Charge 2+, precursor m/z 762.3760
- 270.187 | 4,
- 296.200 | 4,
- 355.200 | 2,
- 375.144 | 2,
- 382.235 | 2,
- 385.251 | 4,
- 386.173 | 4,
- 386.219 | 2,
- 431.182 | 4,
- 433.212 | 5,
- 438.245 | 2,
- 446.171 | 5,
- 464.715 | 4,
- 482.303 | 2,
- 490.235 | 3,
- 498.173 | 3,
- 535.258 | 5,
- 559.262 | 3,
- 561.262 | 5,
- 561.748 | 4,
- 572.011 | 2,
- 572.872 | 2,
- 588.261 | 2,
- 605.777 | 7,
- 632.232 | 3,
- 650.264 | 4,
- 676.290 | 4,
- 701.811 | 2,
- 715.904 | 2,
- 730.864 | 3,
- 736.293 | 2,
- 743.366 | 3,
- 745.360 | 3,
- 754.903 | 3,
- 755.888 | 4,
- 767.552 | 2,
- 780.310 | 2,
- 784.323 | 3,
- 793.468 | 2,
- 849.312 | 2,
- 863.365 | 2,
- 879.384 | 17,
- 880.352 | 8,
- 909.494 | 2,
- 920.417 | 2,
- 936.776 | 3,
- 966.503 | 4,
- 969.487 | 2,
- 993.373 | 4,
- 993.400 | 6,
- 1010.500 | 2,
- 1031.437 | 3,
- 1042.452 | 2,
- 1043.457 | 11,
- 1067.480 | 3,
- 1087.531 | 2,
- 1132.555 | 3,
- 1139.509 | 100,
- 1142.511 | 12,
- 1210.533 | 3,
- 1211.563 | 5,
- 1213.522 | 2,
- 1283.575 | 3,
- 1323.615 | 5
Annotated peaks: 535.258 y4 | 879.384 y7 +TQD | 1042.452 y8 +Y | 1139.509 y9 +P | 1210.533 y10 +A | 605.777 y10²⁺ | 1323.615 y11 +L | 385.251 b4 | 482.303 b5 +P | 561.748 y9-NH3²⁺ | 296.200 b3-H2O | 433.212 int. APYT | 490.235 int. PYTQ
Proposed sequence: ISLAPYTQDMQEK
Confidence in the match: 0.99
Mods: none | Precursor error: +2.4 ppm | Share of listed intensity explained: 49% | Backbone bonds with an ion: 6 of 12 | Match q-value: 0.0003 | Residues whose order the peaks leave open: I1-S2, T7-D9, M10-K13

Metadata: Proteolytic enzyme: trypsin.